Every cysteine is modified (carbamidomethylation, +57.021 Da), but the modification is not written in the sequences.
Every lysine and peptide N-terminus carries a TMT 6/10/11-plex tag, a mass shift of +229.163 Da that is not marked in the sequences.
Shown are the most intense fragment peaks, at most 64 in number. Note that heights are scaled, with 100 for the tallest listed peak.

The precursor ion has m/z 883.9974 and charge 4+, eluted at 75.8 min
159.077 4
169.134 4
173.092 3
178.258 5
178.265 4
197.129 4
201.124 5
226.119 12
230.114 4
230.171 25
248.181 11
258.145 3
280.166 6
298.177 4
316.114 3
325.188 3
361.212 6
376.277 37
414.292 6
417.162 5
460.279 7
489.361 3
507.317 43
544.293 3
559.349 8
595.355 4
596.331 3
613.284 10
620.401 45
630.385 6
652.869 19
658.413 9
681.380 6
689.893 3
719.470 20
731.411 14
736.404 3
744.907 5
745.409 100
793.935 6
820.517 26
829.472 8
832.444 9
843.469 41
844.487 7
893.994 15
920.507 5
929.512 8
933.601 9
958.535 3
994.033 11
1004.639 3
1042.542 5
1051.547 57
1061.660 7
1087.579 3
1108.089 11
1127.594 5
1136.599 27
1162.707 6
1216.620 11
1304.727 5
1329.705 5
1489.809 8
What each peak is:
376.277	y1 +K
507.317	y2 +M
620.401	y3 +L
719.470	y4 +V
820.517	y5 +T
933.601	y6 +L
1004.639	y7 +A
1061.660	y8 +G
1162.707	y9 +T
361.212	b1 +M
460.279	b2 +V
559.349	b3 +V
630.385	b4 +A
832.444	b6 +SD
595.355	b7++ +K
1304.727	b8 +D
652.869	b8++
681.380	b9++ +G
1489.809	b10 +Q
745.409	b10++
793.935	b11++ +P
843.469	b12++ +V
893.994	b13++ +T
929.512	b14++ +A
994.033	b15++ +E
1051.547	b16++ +D
1108.089	b17++ +L
1136.599	b18++ +G
829.472	y14-H2O++
736.404	b10-H2O++
920.507	b14-H2O++
1042.542	b16-H2O++
1127.594	b18-H2O++
159.077	internal AS
169.134	internal PV-CO
173.092	internal TA
197.129	internal PV
201.124	internal VT
226.119	internal QP
230.114	internal TGA
258.145	internal VAS
280.166	internal PVT-H2O
298.177	internal PVT
316.114	internal AED
325.188	internal QPV
417.162	internal TAED
613.284	internal PVTAED
230.171	cleaved tag
Likeliest peptide: MVVASDKDGQPVTAEDLGVTGALTVLMK
Confidence: very strong, 99%
PTMs: only the fixed ones
Calculated mass: 3531.9501 Da
Share of listed intensity explained: 87%
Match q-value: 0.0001
From protein: Monofunctional C1-tetrahydrofolate synthase, mitochondrial (Mthfd1l, G3GU10)
Residues: 629-656
Taxon: Cricetulus griseus
Neutral mass: 3531.960 Da
Order taken from the database: S5-D6

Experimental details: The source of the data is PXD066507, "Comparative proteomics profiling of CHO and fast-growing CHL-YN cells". The sample was obtained from Cricetulus griseus. RIPA lysis, DTT/iodoacetamide, SP3 cleanup, on-bead trypsin digestion, TMT10plex labelling, pooling, basic reversed-phase fractionation into 24 fractions; nanoLC C18 90 min gradient, Orbitrap Fusion Lumos, data-dependent top-15 HCD MS2. Sample conditions: tmt channels: CHO-K1-IgG cells, CHL-YN-IgG cells, lung tissue (triplicates); fraction: 24. The protease used was trypsin. MS2 spectra: HCD, acquired on Orbitrap Fusion Lumos.